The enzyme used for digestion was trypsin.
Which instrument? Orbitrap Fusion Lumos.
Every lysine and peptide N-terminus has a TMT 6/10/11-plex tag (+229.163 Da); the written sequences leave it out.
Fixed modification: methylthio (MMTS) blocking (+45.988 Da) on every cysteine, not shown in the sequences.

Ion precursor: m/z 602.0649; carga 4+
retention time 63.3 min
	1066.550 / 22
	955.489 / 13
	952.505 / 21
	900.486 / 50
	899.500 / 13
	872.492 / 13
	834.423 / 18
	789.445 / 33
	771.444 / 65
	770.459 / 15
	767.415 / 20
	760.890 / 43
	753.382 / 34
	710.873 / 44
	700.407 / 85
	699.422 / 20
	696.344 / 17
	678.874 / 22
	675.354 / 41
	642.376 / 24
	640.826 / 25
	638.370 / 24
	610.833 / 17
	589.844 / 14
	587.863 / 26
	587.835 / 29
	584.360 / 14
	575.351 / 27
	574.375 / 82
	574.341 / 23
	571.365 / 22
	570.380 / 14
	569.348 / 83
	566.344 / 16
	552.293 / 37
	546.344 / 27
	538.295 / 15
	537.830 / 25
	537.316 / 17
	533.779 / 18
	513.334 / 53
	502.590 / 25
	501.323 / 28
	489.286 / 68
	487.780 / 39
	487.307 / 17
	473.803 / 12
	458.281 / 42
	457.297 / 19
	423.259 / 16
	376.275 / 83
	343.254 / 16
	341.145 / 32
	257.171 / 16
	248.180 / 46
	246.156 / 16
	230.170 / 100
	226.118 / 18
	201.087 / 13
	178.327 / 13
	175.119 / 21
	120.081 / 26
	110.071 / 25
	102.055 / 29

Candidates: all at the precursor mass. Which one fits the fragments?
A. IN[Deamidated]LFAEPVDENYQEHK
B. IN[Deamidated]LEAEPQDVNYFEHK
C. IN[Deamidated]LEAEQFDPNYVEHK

Which one? B, IN[Deamidated]LEAEPQDVNYFEHK. The b and y ion matches total 7 for A, 17 for B and 12 for C.

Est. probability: 98%
Interpreted peaks:
  376.275 y1
  513.334 y2
  257.171 y2++
  642.376 y3
  789.445 y4
  952.505 y5
  1066.550 y6
  533.779 y6++
  640.826 y8++
  753.382 y10++
  502.590 y10+++
  343.254 b1
  458.281 b2
  571.365 b3
  700.407 b4
  771.444 b5
  900.486 b6
  696.344 y9-NH3++
  872.492 a6
  341.145 int(PQD)
  102.055 imm. E
  110.071 imm. H
  120.081 imm. F
  230.170 intact tag